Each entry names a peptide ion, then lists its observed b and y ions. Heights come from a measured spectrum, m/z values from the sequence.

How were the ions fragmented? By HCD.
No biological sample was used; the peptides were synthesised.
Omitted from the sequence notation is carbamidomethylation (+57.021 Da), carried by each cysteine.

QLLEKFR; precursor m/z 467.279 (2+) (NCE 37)
692.409	100.00 [y5]
175.119	81.30 [y1]
579.325	66.80 [y4]
450.282	41.85 [y3]
322.187	33.84 [y2]
805.493	9.15 [y6]
242.150	5.22 [b2]

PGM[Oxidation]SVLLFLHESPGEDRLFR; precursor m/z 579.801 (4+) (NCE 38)
671.829	100.00 [y11^2]
603.299	63.13 [y10^2]
175.119	57.18 [y1]
538.778	48.07 [y9^2]
728.371	47.24 [y12^2]
801.905	45.21 [y13^2]
448.221	40.36 [y11^3]
155.081	35.11 [b2]
914.989	31.15 [y15^2]
858.447	27.98 [y14^2]
296.190	22.58 [y4^2]
353.703	22.19 [y5^2]
302.117	19.60 [b3]
495.262	18.02 [y8^2]
714.385	14.62 [b7]
601.301	13.00 [b6]
435.271	12.95 [y3]
1008.039	11.21 [y17^2]
643.351	11.06 [y16^3]
488.217	9.45 [b5]
389.149	7.85 [b4]

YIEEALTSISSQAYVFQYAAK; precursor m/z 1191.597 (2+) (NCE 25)
1362.669	100.00 [y12]
1663.833	40.82 [y15]
1562.785	39.21 [y14]
727.377	30.42 [y6]
1475.753	30.20 [y13]
1275.637	29.27 [y11]
606.277	22.97 [b5]
989.509	22.24 [y8]
719.361	20.86 [b6]
1060.546	20.26 [y9]
820.409	17.79 [b7]
826.446	15.12 [y7]
289.187	15.06 [y3]
1188.605	13.17 [y10]
1776.917	12.56 [y16]
452.250	12.46 [y4]
580.309	10.94 [y5]
907.441	7.77 [b8]
1107.557	7.47 [b10]
218.150	6.99 [y2]
535.240	4.21 [b4]
1847.954	4.10 [y17]
1393.685	4.06 [b13]
406.197	3.92 [b3]
1020.525	3.24 [b9]

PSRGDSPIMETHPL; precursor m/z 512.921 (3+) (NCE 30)
349.167	100.00 [b7^2]
727.344	66.60 [y6]
600.274	53.42 [b6]
229.155	27.86 [y2]
810.410	27.42 [b8]
513.242	22.85 [b5]
596.304	21.02 [y5]
300.640	15.00 [b6^2]
467.261	12.17 [y4]
366.214	8.98 [y3]
257.124	8.72 [b5^2]
840.428	8.31 [y7]
405.709	6.85 [b8^2]
364.176	4.51 [y6^2]
512.760	4.50 [y9^2]
469.244	4.41 [y8^2]
570.274	3.03 [y10^2]
941.451	2.15 [b9]
1171.541	1.77 [b11]
185.092	1.71 [b2]
720.351	1.63 [y13^2]
398.215	1.39 [b4]
937.481	1.19 [y8]
697.326	1.18 [b7]
654.804	1.01 [b12^2]
586.274	0.95 [b11^2]
535.750	0.95 [b10^2]
1070.494	0.89 [b10]
341.193	0.80 [b3]
1024.513	0.79 [y9]
703.330	0.63 [b13^2]
132.102	0.24 [y1]

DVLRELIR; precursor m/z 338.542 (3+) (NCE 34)
400.261	100.00 [y6^2]
175.119	24.06 [y1]
343.719	14.95 [y5^2]
530.330	12.26 [y4]
288.203	10.05 [y2]
449.795	6.32 [y7^2]
215.103	2.85 [b2]
613.330	0.53 [b5]

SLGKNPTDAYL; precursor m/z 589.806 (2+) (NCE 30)
884.447	100.00 [b9]
295.165	51.17 [y2]
978.489	36.04 [y9]
201.123	35.82 [b2]
442.727	26.93 [b9^2]
132.102	23.36 [y1]
407.209	17.29 [b8^2]
1047.510	17.26 [b10]
813.410	15.62 [b8]
500.283	13.29 [b5]
679.330	7.54 [y6]
698.383	4.19 [b7]
386.240	3.31 [b4]
524.259	3.26 [b10^2]
258.145	2.48 [b3]
582.277	2.18 [y5]

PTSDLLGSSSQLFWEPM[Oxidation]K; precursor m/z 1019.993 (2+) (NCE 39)
401.167	100.00 [b4]
391.201	79.00 [y3]
199.108	39.01 [b2]
294.148	25.29 [y2]
514.251	20.92 [b5]
147.113	13.49 [y1]
286.140	12.32 [b3]
627.335	11.29 [b6]
853.391	6.32 [y6]
771.388	5.34 [b8]
520.244	5.31 [y4]